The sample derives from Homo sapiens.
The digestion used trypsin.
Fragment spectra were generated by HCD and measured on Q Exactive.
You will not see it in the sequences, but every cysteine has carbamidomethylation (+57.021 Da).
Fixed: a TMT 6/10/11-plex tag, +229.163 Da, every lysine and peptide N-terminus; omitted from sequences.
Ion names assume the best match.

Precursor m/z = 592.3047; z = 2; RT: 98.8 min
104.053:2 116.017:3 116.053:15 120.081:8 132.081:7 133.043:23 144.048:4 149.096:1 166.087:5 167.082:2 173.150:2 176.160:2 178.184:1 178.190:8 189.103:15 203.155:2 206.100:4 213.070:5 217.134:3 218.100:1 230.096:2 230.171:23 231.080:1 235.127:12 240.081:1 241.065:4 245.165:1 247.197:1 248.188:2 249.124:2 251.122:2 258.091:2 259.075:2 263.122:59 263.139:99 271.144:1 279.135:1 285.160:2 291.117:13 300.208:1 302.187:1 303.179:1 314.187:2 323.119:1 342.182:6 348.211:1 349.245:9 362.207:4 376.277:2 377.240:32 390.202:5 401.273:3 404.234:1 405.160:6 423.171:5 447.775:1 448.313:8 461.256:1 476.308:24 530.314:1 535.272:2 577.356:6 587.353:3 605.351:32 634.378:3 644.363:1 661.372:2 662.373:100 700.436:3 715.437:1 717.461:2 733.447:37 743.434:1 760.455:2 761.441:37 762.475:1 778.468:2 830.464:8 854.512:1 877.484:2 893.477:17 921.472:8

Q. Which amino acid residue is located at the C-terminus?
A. F, phenylalanine.

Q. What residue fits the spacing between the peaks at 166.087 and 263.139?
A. It works out to 97.052, which fits proline (P) (residue mass 97.053).

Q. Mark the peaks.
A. 662.373 = b4, 263.139 = y2, 733.447 = a5, 761.441 = b5, 605.351 = b3, 377.240 = b1, 476.308 = b2, 133.043 = imm C(cam), 230.171 = whole tag, 893.477 = a6, 349.245 = a1, 448.313 = a2, 921.472 = b6, 120.081 = imm F, 577.356 = a3, 405.160 = y3-H2O, 423.171 = y3, 166.087 = y1, 634.378 = a4, 258.091 = internal CP, 230.096 = internal CP-CO, 644.363 = b4-H2O, 743.434 = b5-H2O

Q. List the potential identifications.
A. FVEGVCPF, probability 0.99

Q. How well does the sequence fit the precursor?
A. The theoretical value, m/z 592.3046, yields a relative error of +0.2 ppm.

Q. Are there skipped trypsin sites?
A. No missed cleavages.

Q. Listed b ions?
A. b1, b2, b3, b4, b5 and b6.